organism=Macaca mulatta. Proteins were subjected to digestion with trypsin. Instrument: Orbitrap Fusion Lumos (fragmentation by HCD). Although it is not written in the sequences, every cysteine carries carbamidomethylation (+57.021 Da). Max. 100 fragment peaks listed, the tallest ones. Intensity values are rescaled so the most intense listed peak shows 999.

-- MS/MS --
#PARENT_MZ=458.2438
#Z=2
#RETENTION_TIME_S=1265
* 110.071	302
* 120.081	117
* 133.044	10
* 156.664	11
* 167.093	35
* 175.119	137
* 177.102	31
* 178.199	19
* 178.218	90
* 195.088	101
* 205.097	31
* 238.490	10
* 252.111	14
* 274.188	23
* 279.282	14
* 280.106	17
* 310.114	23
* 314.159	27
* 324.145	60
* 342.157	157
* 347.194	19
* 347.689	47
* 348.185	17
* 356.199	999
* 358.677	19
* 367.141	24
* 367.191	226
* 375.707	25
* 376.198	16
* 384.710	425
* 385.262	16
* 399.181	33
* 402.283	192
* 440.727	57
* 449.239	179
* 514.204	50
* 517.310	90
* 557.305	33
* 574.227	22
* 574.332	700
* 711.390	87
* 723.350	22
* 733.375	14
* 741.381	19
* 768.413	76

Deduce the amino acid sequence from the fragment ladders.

The precursor is at m/z 458.2438, its charge is 2+, and its neutral mass is 914.473 Da.

y ions read from the C-terminal end; the starting point is water plus a proton (19.018):
y1 175.119: +156.101 = R
y2 274.188: +99.069 = V
y3 402.283: +128.095 = K
y4 517.310: +115.027 = D
y5 574.332: +57.022 = G
y6 711.390: +137.058 = H
y7 768.413: +57.023 = G
From the last y ion to the whole peptide (MH+): 147.07 = F

Beginning at a proton (1.007), read the b ions from the N-terminus:
b2 205.097: +204.090 = a gap (could be F + G, in either order)
b3 342.157: +137.060 = H
b4 399.181: +57.024 = G
b5 514.204: +115.023 = D
Interval from the last b ion to the full peptide (MH+ less H2O): 383.27 = a gap, not read here

Peptide match FGHGDKVR; calc. mass 914.472 Da.

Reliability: 99%
Labelled peaks: 175.119 y_1, 274.188 y_2, 402.283 y_3, 517.310 y_4, 574.332 y_5, 711.390 y_6, 356.199 y_6 2+, 768.413 y_7, 384.710 y_7 2+, 205.097 b_2, 342.157 b_3, 399.181 b_4, 514.204 b_5, 557.305 y_5-NH3, 347.194 y_6-H2O 2+, 347.689 y_6-NH3 2+, 375.707 y_7-H2O 2+, 376.198 y_7-NH3 2+, 324.145 b_3-H2O, 177.102 a_2, 314.159 a_3, 449.239 precursor-H2O 2+, 167.093 GH-CO internal, 195.088 GH internal, 252.111 GHG internal, 310.114 HGD internal, 110.071 immonium H, 120.081 immonium F